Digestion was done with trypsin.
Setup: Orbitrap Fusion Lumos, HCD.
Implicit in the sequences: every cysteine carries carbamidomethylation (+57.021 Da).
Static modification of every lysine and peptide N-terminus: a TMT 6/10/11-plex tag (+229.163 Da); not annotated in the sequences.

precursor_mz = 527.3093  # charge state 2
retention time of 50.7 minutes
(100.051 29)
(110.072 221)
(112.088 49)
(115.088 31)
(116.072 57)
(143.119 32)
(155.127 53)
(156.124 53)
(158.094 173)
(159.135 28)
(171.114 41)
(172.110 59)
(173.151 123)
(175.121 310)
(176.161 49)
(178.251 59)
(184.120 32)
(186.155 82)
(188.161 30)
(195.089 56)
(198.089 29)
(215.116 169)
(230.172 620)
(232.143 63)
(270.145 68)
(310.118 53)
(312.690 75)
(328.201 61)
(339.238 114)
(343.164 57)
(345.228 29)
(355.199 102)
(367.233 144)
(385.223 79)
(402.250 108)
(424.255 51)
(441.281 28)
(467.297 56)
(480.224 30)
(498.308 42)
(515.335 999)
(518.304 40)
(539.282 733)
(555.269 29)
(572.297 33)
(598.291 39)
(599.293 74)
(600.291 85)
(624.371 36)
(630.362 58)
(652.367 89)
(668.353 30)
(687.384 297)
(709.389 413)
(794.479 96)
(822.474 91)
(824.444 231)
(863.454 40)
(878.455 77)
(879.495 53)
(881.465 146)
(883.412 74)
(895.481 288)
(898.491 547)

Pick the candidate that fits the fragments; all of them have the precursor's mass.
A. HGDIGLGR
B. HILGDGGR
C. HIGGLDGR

A - HGDIGLGR.

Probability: 0.99
Peak annotations:
m/z 175.121: y1 +R
m/z 232.143: y2 +G
m/z 345.228: y3 +L
m/z 402.250: y4 +G
m/z 515.335: y5 +I
m/z 630.362: y6 +D
m/z 687.384: y7 +G
m/z 367.233: b1 +H
m/z 424.255: b2 +G
m/z 539.282: b3 +D
m/z 652.367: b4 +I
m/z 709.389: b5 +G
m/z 355.199: b5^2
m/z 822.474: b6 +L
m/z 879.495: b7 +G
m/z 158.094: y1-NH3
m/z 215.116: y2-NH3
m/z 328.201: y3-NH3
m/z 385.223: y4-NH3
m/z 498.308: y5-NH3
m/z 339.238: a1
m/z 624.371: a4
m/z 794.479: a6
m/z 518.304: p-H2O^2
m/z 143.119: internal-IG-CO
m/z 171.114: internal-IG
m/z 343.164: internal-GDIG
m/z 110.072: H immonium
m/z 112.088: R-NH3 immonium
m/z 230.172: cleaved tag